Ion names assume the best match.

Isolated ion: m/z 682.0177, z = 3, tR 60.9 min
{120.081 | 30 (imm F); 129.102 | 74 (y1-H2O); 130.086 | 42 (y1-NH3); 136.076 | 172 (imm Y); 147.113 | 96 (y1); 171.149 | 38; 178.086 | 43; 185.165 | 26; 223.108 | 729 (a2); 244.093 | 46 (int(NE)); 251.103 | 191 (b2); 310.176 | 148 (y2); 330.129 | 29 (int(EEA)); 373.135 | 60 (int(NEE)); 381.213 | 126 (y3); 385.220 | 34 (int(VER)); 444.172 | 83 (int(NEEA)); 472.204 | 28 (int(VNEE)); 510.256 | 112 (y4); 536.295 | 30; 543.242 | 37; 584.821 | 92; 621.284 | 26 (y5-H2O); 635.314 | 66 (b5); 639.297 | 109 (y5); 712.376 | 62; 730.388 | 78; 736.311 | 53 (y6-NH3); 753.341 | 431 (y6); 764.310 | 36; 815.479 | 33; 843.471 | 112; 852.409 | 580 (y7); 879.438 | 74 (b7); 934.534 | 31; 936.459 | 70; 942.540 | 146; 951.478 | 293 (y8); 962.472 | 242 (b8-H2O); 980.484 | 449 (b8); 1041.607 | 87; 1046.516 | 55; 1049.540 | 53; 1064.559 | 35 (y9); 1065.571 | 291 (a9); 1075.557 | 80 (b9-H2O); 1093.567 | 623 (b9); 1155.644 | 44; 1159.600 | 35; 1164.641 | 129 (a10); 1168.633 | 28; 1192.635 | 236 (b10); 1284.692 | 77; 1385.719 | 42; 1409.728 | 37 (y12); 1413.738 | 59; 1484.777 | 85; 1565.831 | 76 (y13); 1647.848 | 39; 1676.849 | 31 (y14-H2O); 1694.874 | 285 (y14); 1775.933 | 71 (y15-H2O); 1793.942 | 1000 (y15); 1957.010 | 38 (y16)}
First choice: SYVERPFTLVVNEEAYK
How sure: 0.99
Not ruled out: nothing close
Modified residues: none; Monoisotopic mass: 2043.0313 Da; Precursor error: -0.0 ppm; Bond coverage: 15 of 16; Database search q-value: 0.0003

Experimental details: The peptides come from proteins digested with trypsin. The data come from Orbitrap Exploris 480.